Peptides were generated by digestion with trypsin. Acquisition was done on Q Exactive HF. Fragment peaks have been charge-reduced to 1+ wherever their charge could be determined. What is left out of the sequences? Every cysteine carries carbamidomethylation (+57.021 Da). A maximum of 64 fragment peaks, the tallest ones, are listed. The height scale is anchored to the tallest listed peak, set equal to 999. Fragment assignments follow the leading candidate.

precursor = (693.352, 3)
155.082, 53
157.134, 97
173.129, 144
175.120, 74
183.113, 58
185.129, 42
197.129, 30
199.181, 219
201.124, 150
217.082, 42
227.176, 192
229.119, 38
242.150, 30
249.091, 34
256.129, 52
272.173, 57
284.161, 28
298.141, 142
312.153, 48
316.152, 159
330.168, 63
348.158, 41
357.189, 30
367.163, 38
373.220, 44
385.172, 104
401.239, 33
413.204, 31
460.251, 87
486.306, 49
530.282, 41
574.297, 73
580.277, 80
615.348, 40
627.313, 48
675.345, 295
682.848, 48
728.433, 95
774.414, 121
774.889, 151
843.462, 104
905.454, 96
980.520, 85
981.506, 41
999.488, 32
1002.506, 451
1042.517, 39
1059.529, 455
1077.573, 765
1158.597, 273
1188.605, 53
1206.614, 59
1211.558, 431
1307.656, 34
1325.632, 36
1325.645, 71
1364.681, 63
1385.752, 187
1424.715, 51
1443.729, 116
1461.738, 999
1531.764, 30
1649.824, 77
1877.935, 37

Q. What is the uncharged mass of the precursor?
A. The neutral mass is 2077.034 Da, from (m/z − 1.00728) × 3.

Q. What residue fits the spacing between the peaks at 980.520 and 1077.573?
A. Measured gap 97.053 versus residue mass 97.053: a match to proline (P).

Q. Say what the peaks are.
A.
175.120	y1 +R
272.173	y2 +P
373.220	y3 +T
486.306	y4 +L
615.348	y5 +E
728.433	y6 +L
843.462	y7 +D
980.520	y8 +H
1077.573	y9 +P
1206.614	y10 +E
1307.656	y11 +T
1364.681	y12 +G
682.848	y12^2
1461.738	y13 +P
774.889	y14^2 +S
1649.824	y15 +T
1877.935	y17 +DL
201.124	b2 +VT
316.152	b3 +D
530.282	b5 +LT
1188.605	y10-18
1443.729	y13-18
183.113	b2-18
298.141	b3-18
173.129	a2
155.082	internal PG
217.082	internal TD
229.119	internal DL
256.129	internal PGT
330.168	internal TDL
385.172	internal PGTE

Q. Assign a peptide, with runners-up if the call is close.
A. VTDLTSPGTEPHDLELTPR
Reliability: 0.99

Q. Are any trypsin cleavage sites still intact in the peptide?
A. No site was missed.

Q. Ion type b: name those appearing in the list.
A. b2, b3 and b5.